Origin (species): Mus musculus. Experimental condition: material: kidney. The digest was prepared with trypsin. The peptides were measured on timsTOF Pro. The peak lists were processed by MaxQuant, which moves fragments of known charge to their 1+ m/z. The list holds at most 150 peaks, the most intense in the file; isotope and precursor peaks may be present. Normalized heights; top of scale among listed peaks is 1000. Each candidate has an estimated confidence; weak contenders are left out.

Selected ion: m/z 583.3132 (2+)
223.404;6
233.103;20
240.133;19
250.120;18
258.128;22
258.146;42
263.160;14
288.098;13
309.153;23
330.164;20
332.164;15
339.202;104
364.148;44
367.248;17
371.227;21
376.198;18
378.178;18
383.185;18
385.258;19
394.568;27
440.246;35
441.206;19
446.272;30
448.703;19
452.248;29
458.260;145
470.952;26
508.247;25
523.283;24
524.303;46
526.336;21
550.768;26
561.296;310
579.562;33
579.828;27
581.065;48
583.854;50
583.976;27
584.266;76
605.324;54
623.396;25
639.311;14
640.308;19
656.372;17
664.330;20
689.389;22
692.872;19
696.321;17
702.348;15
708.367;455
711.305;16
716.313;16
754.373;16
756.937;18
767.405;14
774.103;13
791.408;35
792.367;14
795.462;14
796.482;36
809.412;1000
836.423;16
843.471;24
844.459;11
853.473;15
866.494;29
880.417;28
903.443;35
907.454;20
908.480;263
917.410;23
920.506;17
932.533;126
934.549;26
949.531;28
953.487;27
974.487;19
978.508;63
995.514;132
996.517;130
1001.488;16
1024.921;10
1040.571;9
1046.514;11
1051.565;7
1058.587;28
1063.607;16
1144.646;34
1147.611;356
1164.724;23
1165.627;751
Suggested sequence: GLSVTFDGK[hydroxyisobutyryl]R
Probability correct: 90%
Other candidates: none
Modifications: hydroxyisobutyrylation on K9; Monoisotopic mass: 1164.6139 Da; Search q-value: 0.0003; From protein: Actin-histidine N-methyltransferase (Setd3, Q91WC0); Species: Mus musculus; Observed mass: 1164.612 Da; Order taken from the database: G1-L2, G8-R10
Peak identities: 446.272 (y3 +GK[hydroxyisobutyryl]R), 561.296 (y4 +D), 708.367 (y5 +F), 809.412 (y6 +T), 908.480 (y7 +V), 995.514 (y8 +S), 258.146 (b3 +GLS), 458.260 (b5 +VT), 605.324 (b6 +F), 791.408 (y6-H2O), 240.133 (b3-H2O), 339.202 (b4-H2O), 440.246 (b5-H2O), 702.348 (b7-H2O), 974.487 (b9-NH3), 364.148 (int. TFD), 996.517 (y8 isotope)